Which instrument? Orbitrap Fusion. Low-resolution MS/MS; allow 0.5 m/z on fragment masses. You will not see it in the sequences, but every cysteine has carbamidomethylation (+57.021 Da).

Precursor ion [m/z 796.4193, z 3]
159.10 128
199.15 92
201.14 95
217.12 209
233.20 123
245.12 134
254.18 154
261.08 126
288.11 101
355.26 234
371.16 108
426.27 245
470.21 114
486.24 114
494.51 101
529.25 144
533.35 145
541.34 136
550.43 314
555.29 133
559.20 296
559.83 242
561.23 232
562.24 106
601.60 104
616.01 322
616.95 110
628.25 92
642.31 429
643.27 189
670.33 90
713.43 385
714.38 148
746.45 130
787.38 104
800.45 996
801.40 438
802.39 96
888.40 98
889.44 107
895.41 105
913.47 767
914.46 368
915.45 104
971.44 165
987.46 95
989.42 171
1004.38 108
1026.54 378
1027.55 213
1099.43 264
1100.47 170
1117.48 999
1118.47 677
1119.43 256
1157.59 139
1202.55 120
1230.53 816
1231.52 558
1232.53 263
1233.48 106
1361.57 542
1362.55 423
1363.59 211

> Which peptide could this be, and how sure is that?
1. IFYHPETTQLMILSASEATVK(+8): 99%

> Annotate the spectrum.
[(233.20, "a2"), (254.18, "y2"), (261.08, "b2"), (355.26, "y3"), (426.27, "y4"), (555.29, "y5"), (559.20, "b9²⁺"), (561.23, "b4"), (562.24, "b4 13C"), (616.01, "b10²⁺"), (642.31, "y6"), (643.27, "y6 13C"), (713.43, "y7"), (714.38, "y7 13C"), (787.38, "b6"), (800.45, "y8"), (801.40, "y8 13C"), (888.40, "b7"), (895.41, "y9-H2O"), (913.47, "y9"), (914.46, "y9 13C"), (971.44, "b8-H2O"), (989.42, "b8"), (1026.54, "y10"), (1027.55, "y10 13C"), (1099.43, "b9-H2O"), (1117.48, "b9"), (1118.47, "b9 13C"), (1157.59, "y11"), (1230.53, "b10"), (1231.52, "b10 13C"), (1361.57, "b11"), (1362.55, "b11 13C")]